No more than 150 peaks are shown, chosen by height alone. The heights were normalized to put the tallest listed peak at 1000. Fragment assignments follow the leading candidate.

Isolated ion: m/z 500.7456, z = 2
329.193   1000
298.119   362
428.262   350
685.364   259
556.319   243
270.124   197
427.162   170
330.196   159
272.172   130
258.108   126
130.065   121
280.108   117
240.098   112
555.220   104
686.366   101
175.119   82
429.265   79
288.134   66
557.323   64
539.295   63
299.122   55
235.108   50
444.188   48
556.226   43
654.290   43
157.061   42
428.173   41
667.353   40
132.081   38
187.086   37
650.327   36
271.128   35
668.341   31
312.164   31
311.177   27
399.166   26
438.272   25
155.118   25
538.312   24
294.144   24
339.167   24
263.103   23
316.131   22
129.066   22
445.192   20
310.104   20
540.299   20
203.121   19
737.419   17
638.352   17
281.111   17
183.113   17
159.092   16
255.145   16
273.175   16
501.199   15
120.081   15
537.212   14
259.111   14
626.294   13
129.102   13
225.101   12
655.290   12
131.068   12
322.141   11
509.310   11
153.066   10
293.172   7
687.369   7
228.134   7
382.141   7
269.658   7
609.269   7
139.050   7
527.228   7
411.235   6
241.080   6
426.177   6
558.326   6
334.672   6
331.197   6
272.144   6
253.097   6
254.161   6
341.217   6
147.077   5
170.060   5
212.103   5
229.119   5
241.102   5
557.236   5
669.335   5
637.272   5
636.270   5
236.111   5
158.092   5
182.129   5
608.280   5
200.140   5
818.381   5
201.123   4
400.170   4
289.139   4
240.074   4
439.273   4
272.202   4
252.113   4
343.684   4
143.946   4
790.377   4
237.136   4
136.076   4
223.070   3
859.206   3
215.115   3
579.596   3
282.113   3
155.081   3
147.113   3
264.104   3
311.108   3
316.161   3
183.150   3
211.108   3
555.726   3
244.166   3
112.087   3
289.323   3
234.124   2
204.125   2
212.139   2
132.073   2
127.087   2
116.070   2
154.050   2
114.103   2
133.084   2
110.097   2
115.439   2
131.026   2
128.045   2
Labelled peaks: 112.087 [imm(R-NH3)]; 127.087 [internal GP-CO]; 155.081 [internal GP]; 158.092 [y1-NH3]; 159.092 [imm(W)]; 175.119 [y1]; 200.140 [internal QV-CO]; 228.134 [internal QV]; 240.098 [internal EQ-H2O]; 241.102 [internal EQ-H2O iso1]; 254.161 [y2-H2O]; 255.145 [y2-NH3]; 258.108 [internal EQ]; 259.111 [internal EQ iso1]; 272.172 [y2]; 273.175 [y2 iso1]; 288.134 [a2]; 289.139 [a2 iso1]; 298.119 [b2-H2O]; 299.122 [b2-H2O iso1]; 312.164 [y3-NH3]; 316.131 [b2]; 329.193 [y3]; 330.196 [y3 iso1]; 331.197 [y3 iso2]; 334.672 [y6-NH3²⁺]; 411.235 [y4-NH3]; 426.177 [internal WEQ-H2O]; 427.162 [b3-H2O]; 428.262 [y4]; 429.265 [y4 iso1]; 444.188 [internal WEQ]; 445.192 [internal WEQ iso1]; 539.295 [y5-NH3]; 540.299 [y5-NH3 iso1]; 555.220 [b4-H2O]; 556.226 [b4-H2O iso1]; 556.319 [y5]; 557.323 [y5 iso1]; 558.326 [y5 iso2]; 654.290 [b5-H2O]; 655.290 [b5-H2O iso1]; 667.353 [y6-H2O]; 668.341 [y6-NH3]; 685.364 [y6]; 686.366 [y6 iso1]; 687.369 [y6 iso2]
First choice: EWEQVGPR (confidence 99%)
Calculated mass: 999.4774 Da; Bond coverage: 6 of 7; From protein: Ubiquitin carboxyl-terminal hydrolase 10 (USP10, Q14694); Organism: Homo sapiens; Observed mass: 999.477 Da; Order not shown by the fragments: E1-W2

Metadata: The sample under study is from Homo sapiens. Fragmented by HCD.